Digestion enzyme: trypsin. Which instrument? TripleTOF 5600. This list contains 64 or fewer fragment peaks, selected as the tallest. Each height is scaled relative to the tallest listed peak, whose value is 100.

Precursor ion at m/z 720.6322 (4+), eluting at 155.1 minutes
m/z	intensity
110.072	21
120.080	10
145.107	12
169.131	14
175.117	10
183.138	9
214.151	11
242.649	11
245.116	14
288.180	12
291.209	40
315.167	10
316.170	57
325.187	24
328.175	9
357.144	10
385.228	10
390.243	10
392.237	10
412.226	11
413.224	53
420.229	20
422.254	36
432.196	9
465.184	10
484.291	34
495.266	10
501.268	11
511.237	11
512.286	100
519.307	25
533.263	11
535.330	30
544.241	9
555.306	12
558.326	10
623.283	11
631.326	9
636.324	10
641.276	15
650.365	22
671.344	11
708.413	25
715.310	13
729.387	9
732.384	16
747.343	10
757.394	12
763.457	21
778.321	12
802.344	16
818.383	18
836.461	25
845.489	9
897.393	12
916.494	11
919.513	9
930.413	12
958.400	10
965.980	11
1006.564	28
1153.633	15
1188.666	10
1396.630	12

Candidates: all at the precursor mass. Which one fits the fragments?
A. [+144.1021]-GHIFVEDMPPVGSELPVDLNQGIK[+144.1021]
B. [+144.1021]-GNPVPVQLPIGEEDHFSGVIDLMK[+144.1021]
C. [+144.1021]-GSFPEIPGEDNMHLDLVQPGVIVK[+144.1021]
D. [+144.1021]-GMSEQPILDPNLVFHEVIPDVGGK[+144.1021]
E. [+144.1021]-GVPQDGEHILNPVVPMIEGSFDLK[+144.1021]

Choose B, [+144.1021]-GNPVPVQLPIGEEDHFSGVIDLMK[+144.1021]. Count of matched b and y ions: 0 for A, 12 for B, 0 for C, 0 for D and 0 for E.

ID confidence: very strong, 99%
Ions assigned:
m/z 110.07: H immonium
m/z 120.08: F immonium
m/z 145.11: tag ion
m/z 288.18: a2
m/z 291.21: y1
m/z 316.17: b2
m/z 325.19: internal-PVQ
m/z 385.23: a3
m/z 413.22: b3
m/z 422.25: y2
m/z 495.27: b4-NH3
m/z 512.29: b4
m/z 535.33: y3
m/z 641.28: internal-PIGEED
m/z 650.37: y4
m/z 708.41: b6
m/z 763.46: y5
m/z 836.46: b7
m/z 845.49: y6-NH3
m/z 965.98: y16^2
m/z 1006.56: y8
m/z 1153.63: y9